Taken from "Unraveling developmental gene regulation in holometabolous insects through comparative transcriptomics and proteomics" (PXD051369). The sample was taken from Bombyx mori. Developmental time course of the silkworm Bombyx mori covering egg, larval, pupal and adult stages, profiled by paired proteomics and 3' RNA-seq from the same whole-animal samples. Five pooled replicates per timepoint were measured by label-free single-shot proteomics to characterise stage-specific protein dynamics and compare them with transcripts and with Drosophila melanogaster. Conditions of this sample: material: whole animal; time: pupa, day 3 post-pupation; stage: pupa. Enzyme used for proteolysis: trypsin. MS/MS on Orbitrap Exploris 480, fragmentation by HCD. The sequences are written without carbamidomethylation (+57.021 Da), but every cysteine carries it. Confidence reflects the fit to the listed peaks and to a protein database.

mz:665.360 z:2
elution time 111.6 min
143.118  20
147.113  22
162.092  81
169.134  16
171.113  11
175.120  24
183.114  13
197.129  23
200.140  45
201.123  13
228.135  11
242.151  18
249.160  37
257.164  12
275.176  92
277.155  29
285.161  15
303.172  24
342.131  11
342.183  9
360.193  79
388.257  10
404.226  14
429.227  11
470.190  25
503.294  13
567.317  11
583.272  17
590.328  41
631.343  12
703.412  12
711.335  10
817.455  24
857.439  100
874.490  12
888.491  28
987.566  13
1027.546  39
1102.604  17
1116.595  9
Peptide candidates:
1. [Acetyl]-FIGLPEDQIQK (prob. 0.75)
2. something unlisted (prob. 0.25)
Assignments: y1 = 147.113, y2 = 275.176, y3 = 388.257, y5 = 631.343, y7 = 857.439, y7^2+ = 429.227, y9 = 1027.546, b2 = 303.172, b3 = 360.193, y2-18 = 257.164, b2-18 = 285.161, b3-18 = 342.183, a1 = 162.092, int. IG-28 = 143.118, int. IG = 171.113, int. QI = 242.151, int. PED = 342.131, int. PEDQ = 470.190, int. PEDQI = 583.272, int. PEDQIQ = 711.335